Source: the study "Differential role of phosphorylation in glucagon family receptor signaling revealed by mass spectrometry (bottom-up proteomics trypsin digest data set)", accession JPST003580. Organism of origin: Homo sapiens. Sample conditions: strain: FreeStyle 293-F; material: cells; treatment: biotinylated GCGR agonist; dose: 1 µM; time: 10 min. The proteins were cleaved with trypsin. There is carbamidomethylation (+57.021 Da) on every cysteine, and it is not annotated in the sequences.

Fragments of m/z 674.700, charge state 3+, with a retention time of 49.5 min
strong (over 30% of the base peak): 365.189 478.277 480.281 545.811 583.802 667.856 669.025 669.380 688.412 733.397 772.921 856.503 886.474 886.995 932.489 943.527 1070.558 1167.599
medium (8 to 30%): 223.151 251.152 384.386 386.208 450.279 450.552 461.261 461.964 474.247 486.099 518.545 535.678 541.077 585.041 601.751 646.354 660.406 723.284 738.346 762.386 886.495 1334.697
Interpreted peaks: 386.21 (y3), 733.40 (y6), 932.49 (y8), 583.80 (y10++), 1334.70 (y12), 667.86 (y12++), 772.92 (y14++), 886.47 (y16++), 251.15 (b2), 365.19 (b3), 478.28 (b4), 688.41 (b6), 856.50 (b8), 545.81 (b10++), 223.15 (a2), 450.28 (a4), 669.03 (precursor-NH3+++), 474.25 (internal PAPHA)
ID: HINLPLPAPHAQYAIPNR
Est. probability: 90%
Modified residues: none; Calculated mass: 2021.0959 Da; Share of listed intensity explained: 58%; Cleavages seen: 8 of 17; From protein: Probable helicase with zinc finger domain (HELZ, P42694); Protein's organism: Homo sapiens; Observed mass: 2021.078 Da; Order not fixed by the main ion series: H1-I2, P5-L6, P7-A8, P9-H10, A11-Q12, Y13-I15, P16-R18